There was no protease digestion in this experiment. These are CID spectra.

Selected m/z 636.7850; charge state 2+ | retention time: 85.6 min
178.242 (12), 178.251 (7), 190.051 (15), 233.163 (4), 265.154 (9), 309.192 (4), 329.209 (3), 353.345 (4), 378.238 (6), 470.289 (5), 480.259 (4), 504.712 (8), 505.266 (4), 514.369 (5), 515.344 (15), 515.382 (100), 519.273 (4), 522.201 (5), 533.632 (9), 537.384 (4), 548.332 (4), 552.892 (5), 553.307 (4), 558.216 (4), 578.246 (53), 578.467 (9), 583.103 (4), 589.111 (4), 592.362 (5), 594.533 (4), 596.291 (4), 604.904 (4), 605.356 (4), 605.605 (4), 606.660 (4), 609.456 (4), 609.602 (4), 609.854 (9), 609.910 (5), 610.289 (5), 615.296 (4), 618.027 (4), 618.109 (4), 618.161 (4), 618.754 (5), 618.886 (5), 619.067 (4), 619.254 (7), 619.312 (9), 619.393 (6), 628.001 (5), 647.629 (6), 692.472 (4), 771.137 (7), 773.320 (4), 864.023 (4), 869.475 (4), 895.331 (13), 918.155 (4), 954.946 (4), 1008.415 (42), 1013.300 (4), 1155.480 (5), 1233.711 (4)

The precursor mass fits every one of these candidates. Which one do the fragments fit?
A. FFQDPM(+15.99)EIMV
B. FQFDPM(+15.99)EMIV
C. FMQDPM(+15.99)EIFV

The answer is C, FMQDPM(+15.99)EIFV. b and y ions matched to peaks: 1 for A, 1 for B and 7 for C.

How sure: almost certain, 98%
Fragment annotation: 1008.415 b8, 895.331 b7, 265.154 y2, 619.254 b5, 378.238 y3, 522.201 b4, 1155.480 b9